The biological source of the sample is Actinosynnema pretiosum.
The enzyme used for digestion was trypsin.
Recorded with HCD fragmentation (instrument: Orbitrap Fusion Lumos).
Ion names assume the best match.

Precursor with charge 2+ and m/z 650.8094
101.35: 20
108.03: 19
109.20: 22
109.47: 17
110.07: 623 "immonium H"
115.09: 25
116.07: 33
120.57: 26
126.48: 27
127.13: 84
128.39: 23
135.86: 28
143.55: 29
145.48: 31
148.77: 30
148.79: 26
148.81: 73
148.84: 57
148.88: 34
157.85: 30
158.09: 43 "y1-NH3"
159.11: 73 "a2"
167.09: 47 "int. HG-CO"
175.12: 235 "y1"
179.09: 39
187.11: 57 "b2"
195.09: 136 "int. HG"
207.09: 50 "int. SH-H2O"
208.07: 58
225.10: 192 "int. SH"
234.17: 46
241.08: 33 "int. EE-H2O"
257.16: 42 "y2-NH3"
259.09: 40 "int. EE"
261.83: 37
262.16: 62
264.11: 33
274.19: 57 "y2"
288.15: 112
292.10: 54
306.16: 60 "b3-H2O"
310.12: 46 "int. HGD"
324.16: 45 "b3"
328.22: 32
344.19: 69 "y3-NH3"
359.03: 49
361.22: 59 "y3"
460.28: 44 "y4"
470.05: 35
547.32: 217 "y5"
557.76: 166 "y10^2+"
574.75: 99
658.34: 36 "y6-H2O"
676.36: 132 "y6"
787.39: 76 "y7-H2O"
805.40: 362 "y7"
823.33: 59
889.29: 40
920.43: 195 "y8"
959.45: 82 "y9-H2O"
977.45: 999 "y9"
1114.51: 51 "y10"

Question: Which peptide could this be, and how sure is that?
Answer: VSHGDEESVSVR
Assignment confidence: 99%